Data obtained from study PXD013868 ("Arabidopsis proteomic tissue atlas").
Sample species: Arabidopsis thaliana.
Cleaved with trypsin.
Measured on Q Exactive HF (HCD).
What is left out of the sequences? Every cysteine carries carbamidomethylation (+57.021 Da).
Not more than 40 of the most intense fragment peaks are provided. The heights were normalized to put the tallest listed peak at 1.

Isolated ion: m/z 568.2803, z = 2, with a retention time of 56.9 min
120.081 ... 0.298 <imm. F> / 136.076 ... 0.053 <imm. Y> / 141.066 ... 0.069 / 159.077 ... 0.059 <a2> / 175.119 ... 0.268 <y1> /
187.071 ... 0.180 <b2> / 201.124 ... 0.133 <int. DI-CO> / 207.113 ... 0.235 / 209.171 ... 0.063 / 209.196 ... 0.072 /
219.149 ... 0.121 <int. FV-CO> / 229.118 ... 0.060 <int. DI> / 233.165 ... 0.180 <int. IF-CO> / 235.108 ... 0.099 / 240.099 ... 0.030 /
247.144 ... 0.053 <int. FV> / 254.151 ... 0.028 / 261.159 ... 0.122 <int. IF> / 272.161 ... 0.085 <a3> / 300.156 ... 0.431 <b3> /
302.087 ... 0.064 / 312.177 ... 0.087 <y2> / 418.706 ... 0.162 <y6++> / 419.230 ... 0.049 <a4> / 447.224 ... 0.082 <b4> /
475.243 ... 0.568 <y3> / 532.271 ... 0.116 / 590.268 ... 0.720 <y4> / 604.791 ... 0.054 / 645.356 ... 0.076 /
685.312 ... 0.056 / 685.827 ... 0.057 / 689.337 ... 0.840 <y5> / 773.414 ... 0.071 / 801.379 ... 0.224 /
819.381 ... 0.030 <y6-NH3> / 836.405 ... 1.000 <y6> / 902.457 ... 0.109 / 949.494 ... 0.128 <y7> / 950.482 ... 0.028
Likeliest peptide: ADIFVDYHR
Probability correct: 0.99
PTMs: none
Monoisotopic mass: 1134.5458 Da
Bond coverage: 7 of 8
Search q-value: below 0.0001
Measured neutral mass: 1134.546 Da
Looks chimeric with: SFEQIEVER, charge 2, m/z 568.78; its peaks: b2 235.108, y4 532.271, y5 645.356, y6 773.414, y7 902.457